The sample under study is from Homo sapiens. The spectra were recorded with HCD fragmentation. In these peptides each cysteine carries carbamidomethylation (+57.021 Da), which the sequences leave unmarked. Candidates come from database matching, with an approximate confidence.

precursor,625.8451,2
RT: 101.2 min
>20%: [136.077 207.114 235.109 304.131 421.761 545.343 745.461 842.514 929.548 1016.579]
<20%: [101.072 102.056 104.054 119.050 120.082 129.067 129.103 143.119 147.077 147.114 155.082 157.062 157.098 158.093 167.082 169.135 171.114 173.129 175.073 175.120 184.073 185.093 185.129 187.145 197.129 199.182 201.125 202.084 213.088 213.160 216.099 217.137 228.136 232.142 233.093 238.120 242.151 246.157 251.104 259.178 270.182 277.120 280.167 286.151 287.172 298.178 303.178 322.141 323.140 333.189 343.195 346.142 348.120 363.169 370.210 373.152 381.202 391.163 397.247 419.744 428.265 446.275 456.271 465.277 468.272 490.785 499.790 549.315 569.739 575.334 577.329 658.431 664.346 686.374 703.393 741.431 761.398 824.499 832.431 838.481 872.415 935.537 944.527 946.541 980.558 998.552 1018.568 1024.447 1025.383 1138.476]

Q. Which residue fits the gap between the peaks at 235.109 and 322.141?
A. The residue matching the gap of 87.032 is serine (S), residue mass 87.032.

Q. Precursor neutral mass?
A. The m/z less the proton mass (1.00728), all multiplied by 2, is 1249.676 Da.

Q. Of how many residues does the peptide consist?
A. Residues: 12.

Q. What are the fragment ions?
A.
| m/z | ion |
|---|---|
| 175.120 | y1 +R |
| 246.157 | y2 +A |
| 333.189 | y3 +S |
| 446.275 | y4 +L |
| 545.343 | y5 +V |
| 658.431 | y6 +I |
| 745.461 | y7 +S |
| 842.514 | y8 +P |
| 421.761 | y8^2 |
| 929.548 | y9 +S |
| 465.277 | y9^2 |
| 1016.579 | y10 +S |
| 235.109 | b2 +AY |
| 322.141 | b3 +S |
| 158.093 | y1-17 |
| 428.265 | y4-18 |
| 824.499 | y8-18 |
| 456.271 | y9-18^2 |
| 499.790 | y10-18^2 |
| 304.131 | b3-18 |
| 391.163 | b4-18 |
| 207.114 | a2 |
| 147.077 | internal-SS-28 |
| 157.062 | internal-SS-18 |
| 157.098 | internal-SP-28 |
| 167.082 | internal-SP-18 |
| 173.129 | internal-SI-28 |
| 175.073 | internal-SS |
| 185.093 | internal-SP |
| 201.125 | internal-SI |
| 213.160 | internal-IV |
| 233.093 | internal-YS-18 |
| 251.104 | internal-YS |
| 280.167 | internal-PSI-18 |
| 298.178 | internal-PSI |
| 397.247 | internal-PSIV |
| 136.077 | imm Y |

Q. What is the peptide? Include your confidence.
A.
1. AYSSPSIVLSAR	confident